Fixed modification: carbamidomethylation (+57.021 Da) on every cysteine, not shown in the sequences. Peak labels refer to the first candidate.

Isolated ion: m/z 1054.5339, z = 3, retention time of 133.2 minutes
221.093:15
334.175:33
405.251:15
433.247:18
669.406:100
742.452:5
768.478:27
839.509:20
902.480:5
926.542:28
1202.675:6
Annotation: y6 (669.406) | y7 (768.478) | y8 (839.509) | y9 (926.542) | b2 (221.093) | b3 (334.175) | b4 (433.247) | b7 (742.452) | b8 (902.480) | a4 (405.251)
Top hit: YGLVPVICVGETADDLEEFGASAVPVGQLR, 0.90
Mods: only the fixed ones
Molecular formula: C140H221N35O46S
Monoisotopic mass: 3160.5751 Da
Error: +1.5 ppm
Share of listed intensity explained: 98%
Cleavages seen: 9 of 29
Measured neutral mass: 3160.580 Da
Order not shown by the fragments: Y1-G2, P5-I7, V9-A21, P25-R30

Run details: Sample species: Microbacterium sp. LEw-1055. Experimental condition: strain: Viu22. The proteins underwent trypsin digestion. The peptides were measured on Q Exactive HF.